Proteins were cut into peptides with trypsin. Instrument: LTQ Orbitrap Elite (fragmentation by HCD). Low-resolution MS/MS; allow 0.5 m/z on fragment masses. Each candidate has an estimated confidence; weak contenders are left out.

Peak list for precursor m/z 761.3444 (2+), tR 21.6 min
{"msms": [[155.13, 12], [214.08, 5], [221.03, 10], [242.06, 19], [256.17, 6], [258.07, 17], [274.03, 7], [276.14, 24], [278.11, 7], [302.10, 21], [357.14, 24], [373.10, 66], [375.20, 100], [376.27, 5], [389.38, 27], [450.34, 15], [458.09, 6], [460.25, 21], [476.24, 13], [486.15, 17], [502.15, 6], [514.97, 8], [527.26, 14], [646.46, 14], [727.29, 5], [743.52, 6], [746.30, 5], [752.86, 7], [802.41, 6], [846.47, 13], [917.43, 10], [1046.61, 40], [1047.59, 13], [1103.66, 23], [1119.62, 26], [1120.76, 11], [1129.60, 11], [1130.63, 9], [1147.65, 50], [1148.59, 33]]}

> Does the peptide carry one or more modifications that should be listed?
The answer is no.

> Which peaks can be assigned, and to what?
y2 +SD (221.03); y3 +G (278.11); y4 +P (375.20); y5 +T (476.24); b5 (527.26); b7²⁺ +FA (373.10); b8 +T (846.47); b9 +A (917.43); b10 +E (1046.61); b11 +T (1147.65); y4-H2O (357.14); y5-H2O (458.09); b7-H2O (727.29); b11-H2O (1129.60); a6 (646.46); a11 (1119.62); y4 13C (376.27); b10 13C (1047.59); b11-H2O 13C (1130.63); b11 13C (1148.59)

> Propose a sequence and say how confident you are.
SRPADFATAETPGSD (99%)